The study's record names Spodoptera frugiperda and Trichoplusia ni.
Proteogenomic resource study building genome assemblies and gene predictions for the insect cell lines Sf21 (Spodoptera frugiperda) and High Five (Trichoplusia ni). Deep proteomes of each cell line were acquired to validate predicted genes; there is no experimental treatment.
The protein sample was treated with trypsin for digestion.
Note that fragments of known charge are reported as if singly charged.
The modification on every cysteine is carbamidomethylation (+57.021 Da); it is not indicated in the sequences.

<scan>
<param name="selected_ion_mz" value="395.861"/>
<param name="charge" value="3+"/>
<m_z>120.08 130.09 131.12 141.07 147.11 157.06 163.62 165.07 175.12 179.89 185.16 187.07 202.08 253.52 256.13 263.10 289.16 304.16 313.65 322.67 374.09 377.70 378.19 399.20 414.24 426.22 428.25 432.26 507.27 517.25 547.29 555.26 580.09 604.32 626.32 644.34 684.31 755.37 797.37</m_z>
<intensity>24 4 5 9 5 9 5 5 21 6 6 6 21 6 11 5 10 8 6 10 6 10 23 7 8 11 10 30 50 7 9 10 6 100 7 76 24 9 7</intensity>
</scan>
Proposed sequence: M[Oxidation]QILEEHNR
Confidence: 90%
Not ruled out: none found
Mods: oxidation on M1; Elemental formula: C48H80N16O17S; Calculated monoisotopic mass: 1184.5608 Da; Bonds covered: 7 of 8; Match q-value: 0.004; Neutral mass: 1184.561 Da; Stretches of unproven order: M1-Q2
Peaks accounted for:
175.12: y1
289.16: y2
304.16: y7(3+)
399.20: y6(2+)
426.22: y3
555.26: y4
684.31: y5